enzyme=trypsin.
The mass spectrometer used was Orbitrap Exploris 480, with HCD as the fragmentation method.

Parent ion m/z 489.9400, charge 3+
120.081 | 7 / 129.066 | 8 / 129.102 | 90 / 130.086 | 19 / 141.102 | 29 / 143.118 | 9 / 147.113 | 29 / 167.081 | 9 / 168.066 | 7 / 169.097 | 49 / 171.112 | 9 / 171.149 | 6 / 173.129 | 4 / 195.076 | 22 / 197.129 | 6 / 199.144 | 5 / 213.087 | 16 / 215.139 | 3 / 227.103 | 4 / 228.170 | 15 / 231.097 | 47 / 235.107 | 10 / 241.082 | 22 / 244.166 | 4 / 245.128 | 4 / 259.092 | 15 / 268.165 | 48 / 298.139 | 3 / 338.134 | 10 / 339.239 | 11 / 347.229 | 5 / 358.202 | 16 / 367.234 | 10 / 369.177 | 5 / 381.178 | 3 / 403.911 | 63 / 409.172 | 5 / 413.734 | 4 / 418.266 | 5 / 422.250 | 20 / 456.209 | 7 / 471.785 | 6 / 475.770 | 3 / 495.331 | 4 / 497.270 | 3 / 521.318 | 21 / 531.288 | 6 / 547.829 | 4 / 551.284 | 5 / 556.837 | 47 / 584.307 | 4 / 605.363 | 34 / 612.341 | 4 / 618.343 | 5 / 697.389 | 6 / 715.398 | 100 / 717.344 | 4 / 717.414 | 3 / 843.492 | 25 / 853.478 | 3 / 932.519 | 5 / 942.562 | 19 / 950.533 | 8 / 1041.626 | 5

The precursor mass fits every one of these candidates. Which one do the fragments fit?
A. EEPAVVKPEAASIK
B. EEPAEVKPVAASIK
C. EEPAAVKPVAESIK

Best fit: A
Matches among the b and y ions: 15 for A, 8 for B and 7 for C.

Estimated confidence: 99%
Peak identities: 129.10 [y1-H2O], 130.09 [y1-NH3], 141.10 [int(PA-CO)], 143.12 [int(AV-CO)], 147.11 [y1], 169.10 [int(PA)], 171.11 [int(AV)], 171.15 [int(VV-CO)], 199.14 [int(VV)], 227.10 [int(EP)], 228.17 [int(VK)], 231.10 [a2], 241.08 [b2-H2O], 259.09 [b2], 268.17 [int(PAV)], 298.14 [int(EPA)], 338.13 [b3-H2O], 347.23 [y3], 358.20 [y7 2+], 367.23 [int(PAVV)], 369.18 [int(PEAA)], 403.91 [y12 3+], 409.17 [b4-H2O], 413.73 [y8-NH3 2+], 418.27 [y4], 422.25 [y8 2+], 456.21 [int(PEAAS)], 471.79 [y9 2+], 495.33 [int(PAVVK)], 521.32 [y10 2+], 547.83 [y11-H2O 2+], 556.84 [y11 2+], 605.36 [y12 2+], 618.34 [y6], 697.39 [y7-H2O], 715.40 [y7], 843.49 [y8], 942.56 [y9], 1041.63 [y10]